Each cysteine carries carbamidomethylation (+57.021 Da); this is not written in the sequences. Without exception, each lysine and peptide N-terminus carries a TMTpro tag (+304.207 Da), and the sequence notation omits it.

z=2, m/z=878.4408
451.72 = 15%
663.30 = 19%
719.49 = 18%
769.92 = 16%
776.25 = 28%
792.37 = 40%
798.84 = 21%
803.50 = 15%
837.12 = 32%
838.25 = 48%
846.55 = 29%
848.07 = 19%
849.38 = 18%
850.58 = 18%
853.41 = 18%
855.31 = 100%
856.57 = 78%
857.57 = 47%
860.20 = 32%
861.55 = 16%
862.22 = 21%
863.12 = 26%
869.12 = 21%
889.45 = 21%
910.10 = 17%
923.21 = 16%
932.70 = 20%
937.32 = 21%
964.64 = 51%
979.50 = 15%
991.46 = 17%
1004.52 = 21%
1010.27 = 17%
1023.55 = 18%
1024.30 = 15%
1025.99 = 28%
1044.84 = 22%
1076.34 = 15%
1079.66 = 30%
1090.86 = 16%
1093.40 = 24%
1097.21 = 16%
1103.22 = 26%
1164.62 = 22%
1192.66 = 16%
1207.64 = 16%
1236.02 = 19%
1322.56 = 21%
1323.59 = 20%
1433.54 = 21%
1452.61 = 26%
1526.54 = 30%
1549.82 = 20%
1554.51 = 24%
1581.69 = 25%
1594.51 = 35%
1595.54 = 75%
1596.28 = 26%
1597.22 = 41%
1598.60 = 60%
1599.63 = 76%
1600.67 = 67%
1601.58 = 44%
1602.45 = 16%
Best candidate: T(+27.99)GTAEMSSILEER - 80% / TGT(+27.99)AEMSSILEER - 5%
Too few site-determining ions to place the modification firmly.
From protein: ATP synthase F(1) complex subunit alpha, mitochondrial (Atp5f1a, Q03265)
Organism: Mus musculus
Precursor neutral mass: 1754.867 Da
Ion assignments, taking the likeliest candidate:
964.64 → y8
792.37 → b5
1452.61 → b11
1581.69 → b12
1093.40 → y9
1164.62 → y10
1322.56 → y12
663.30 → b4
1010.27 → b7
1192.66 → b9-H2O

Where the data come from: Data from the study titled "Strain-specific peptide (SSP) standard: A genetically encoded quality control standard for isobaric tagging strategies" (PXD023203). The origin of the sample is Mus musculus. Sample details: material: liver; mixed channels: liver from 8 mouse strains (129S1/SvImJ, A/J, C57BL/6J, CAST/EiJ, NOD/ShiLtJ, NZO/HlLtJ, PWK/PhJ, WSB/EiJ). Digestion enzyme: trypsin. Instrument: Orbitrap Eclipse; fragmentation: CID. The fragment scans are low resolution (about ±0.5 m/z).